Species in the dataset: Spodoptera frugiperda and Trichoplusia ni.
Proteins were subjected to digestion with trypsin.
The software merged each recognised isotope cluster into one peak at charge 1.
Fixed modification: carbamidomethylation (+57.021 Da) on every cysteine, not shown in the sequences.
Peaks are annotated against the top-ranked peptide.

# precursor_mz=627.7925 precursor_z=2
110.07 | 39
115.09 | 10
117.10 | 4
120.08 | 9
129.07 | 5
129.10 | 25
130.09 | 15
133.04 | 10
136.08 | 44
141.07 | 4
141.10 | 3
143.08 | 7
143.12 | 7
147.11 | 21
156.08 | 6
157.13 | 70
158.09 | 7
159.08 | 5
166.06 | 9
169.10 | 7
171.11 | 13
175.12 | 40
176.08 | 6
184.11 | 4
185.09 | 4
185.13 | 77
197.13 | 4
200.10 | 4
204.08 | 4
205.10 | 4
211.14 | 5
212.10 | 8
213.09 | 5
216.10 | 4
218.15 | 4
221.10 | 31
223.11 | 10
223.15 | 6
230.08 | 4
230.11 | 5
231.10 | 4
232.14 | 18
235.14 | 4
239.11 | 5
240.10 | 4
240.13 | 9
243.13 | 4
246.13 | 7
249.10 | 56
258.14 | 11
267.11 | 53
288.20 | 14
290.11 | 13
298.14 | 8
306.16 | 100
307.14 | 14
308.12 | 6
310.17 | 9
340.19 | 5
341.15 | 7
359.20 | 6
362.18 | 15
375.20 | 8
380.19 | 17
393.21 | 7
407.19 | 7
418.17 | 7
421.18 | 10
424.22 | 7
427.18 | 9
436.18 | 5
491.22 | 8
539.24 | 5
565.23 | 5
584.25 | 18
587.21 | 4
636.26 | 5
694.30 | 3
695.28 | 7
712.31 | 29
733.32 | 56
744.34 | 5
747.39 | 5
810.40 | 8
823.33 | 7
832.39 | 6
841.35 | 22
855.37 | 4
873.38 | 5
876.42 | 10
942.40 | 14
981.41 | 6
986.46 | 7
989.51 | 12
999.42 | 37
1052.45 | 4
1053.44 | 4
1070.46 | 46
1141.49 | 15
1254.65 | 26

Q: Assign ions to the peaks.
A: 175.12 = y1, 306.16 = y2, 421.18 = y3, 584.25 = y4, 712.31 = y5, 841.35 = y6, 942.40 = y7, 999.42 = y8, 1070.46 = y9, 1141.49 = y10, 185.13 = b2, 158.09 = y1-NH3, 694.30 = y5-H2O, 695.28 = y5-NH3, 823.33 = y6-H2O, 981.41 = y8-H2O, 1052.45 = y9-H2O, 1053.44 = y9-NH3, 157.13 = a2, 115.09 = internal AA-CO, 129.07 = internal AG, 141.07 = internal GT-H2O, 143.08 = internal AA, 159.08 = internal GT, 200.10 = internal AAG, 212.10 = internal AGT-H2O, 213.09 = internal TE-H2O, 230.11 = internal AGT, 231.10 = internal TE, 136.08 = Imm-Y

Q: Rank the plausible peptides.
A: LAAGTEQYDMR (firm)